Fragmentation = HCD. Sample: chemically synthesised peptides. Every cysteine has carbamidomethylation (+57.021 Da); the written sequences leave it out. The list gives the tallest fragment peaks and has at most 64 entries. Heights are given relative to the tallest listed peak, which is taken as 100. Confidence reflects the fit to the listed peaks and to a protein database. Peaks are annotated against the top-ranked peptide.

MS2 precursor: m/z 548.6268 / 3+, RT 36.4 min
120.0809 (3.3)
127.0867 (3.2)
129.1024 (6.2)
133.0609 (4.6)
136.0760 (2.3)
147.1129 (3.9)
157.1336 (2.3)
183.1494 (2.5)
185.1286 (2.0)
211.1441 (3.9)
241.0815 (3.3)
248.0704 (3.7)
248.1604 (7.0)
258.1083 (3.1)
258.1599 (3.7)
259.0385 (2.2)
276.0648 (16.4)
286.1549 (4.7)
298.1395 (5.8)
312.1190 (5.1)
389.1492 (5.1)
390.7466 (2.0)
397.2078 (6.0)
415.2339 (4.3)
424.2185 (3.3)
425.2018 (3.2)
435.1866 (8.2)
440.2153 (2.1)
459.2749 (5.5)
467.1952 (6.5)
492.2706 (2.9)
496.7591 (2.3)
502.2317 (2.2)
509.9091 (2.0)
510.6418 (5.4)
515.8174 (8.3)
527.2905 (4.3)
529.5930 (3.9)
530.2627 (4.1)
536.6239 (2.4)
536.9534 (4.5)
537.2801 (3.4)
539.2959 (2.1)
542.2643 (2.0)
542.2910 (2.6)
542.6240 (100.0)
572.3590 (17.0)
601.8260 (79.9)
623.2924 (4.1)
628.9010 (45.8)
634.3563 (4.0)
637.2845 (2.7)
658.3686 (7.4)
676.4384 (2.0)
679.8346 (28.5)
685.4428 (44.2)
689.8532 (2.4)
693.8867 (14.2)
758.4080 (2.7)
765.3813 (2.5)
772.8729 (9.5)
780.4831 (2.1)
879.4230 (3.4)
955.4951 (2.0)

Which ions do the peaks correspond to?
y(1) 147.1129, y(2) 248.1604, y(5) 637.2845, y(6) 765.3813, y(7) 879.4230, y(7)++ 440.2153, y(8)++ 496.7591, y(10)++ 601.8260, y(11)++ 658.3686, y(12)++ 693.8867, y(13)++ 758.4080, b(2) 258.1083, y(1)-H2O 129.1024, b(2)-NH3 241.0815, b(3)-NH3 312.1190, b(4)-H2O 424.2185, b(4)-NH3 425.2018, b(6)-H2O 634.3563, b(12)-H2O++ 689.8532, p-H2O+++ 542.6240, internal AL-CO 157.1336, internal LP-CO 183.1494, internal AL 185.1286, internal LP 211.1441

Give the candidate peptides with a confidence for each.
{"QEALPLLNKEMETK": "99%"}

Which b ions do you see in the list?
b2.

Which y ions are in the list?
y1, y2, y5, y6, y7, y8, y10, y11, y12 and y13.

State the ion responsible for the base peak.
m/z 542.6240 is due to p-H2O+++, that is, the whole peptide after loss of water.